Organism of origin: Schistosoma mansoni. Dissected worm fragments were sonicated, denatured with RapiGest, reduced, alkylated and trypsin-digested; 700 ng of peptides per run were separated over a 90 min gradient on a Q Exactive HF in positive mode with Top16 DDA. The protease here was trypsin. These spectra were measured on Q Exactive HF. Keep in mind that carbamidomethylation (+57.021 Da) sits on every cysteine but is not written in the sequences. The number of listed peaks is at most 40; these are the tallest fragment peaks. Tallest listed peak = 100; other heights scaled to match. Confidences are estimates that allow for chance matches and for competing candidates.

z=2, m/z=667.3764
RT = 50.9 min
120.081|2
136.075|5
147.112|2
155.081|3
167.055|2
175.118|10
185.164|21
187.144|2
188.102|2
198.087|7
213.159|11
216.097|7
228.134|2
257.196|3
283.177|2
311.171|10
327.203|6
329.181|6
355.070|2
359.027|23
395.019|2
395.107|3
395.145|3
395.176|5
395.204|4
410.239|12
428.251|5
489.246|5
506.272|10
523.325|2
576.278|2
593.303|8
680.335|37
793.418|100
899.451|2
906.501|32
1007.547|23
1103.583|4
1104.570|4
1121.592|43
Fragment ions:
m/z 136.075: Imm-Y
m/z 175.118: y1
m/z 185.164: a2
m/z 188.102: int NT-CO
m/z 198.087: int NT-H2O
m/z 213.159: b2
m/z 216.097: int NT
m/z 228.134: int IN
m/z 311.171: int INT-H2O
m/z 327.203: b3
m/z 329.181: int INT
m/z 410.239: b4-H2O
m/z 428.251: b4
m/z 489.246: y4-NH3
m/z 506.272: y4
m/z 523.325: b5-H2O
m/z 576.278: y5-NH3
m/z 593.303: y5
m/z 680.335: y6
m/z 793.418: y7
m/z 906.501: y8
m/z 1007.547: y9
m/z 1103.583: y10-H2O
m/z 1104.570: y10-NH3
m/z 1121.592: y10
Ranked matches: {"VINTILSSPYAR": 0.99}
Modified residues: none | Formula: C60H100N16O18 | Precursor error: -1.4 ppm | Bonds covered: 8 of 11 | Taxon: Schistosoma mansoni | Residues the ladder does not order: V1-I2, P9-A11